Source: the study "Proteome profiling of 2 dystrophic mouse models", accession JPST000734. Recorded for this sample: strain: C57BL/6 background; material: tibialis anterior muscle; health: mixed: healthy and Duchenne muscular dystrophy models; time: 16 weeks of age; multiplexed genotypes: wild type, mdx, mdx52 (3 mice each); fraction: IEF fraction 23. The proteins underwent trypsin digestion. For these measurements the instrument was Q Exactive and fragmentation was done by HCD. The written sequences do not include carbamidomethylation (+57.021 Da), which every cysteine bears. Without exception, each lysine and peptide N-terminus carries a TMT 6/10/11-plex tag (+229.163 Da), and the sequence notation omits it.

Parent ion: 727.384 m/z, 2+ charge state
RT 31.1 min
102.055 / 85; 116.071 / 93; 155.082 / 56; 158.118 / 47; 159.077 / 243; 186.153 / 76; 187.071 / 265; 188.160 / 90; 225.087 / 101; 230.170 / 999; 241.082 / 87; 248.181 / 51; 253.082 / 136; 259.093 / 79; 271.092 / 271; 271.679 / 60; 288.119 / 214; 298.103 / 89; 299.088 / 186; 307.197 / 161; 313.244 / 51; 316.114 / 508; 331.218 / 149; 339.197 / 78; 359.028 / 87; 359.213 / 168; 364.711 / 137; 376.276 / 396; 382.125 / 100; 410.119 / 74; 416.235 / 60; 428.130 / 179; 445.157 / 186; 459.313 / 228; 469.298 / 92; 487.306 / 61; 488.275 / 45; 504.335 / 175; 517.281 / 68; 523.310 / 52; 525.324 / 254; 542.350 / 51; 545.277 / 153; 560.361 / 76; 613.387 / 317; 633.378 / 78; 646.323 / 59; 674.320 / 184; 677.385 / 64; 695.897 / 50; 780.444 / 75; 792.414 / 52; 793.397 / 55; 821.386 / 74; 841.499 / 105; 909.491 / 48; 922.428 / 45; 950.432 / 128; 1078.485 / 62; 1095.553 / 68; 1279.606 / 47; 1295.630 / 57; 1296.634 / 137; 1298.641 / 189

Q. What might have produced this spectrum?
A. Q[+0.9840]GEEFEQK
Match probability: 0.99
Competing matches: nothing close

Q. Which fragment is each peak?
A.
* 230.170 = intact tag
* 316.114 = GEE internal
* 376.276 = y(1)
* 674.320 = b(4)
* 504.335 = y(2)
* 359.213 = b(1)
* 545.277 = b(3)
* 331.218 = a(1)
* 950.432 = b(6)
* 298.103 = GEE-H2O internal
* 102.055 = immonium E
* 633.378 = y(3)
* 780.444 = y(4)
* 821.386 = b(5)
* 517.281 = a(3)
* 1095.553 = y(7)
* 1078.485 = b(7)
* 487.306 = y(2)-NH3
* 416.235 = b(2)
* 646.323 = a(4)
* 793.397 = a(5)
* 909.491 = y(5)

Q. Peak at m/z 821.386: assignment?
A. m/z 821.386 = b(5); the first 5 residues (QGEEF), charge 1+.

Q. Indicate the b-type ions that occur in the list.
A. b1, b2, b3, b4, b5, b6 and b7.

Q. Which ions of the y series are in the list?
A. y1, y2, y3, y4, y5 and y7.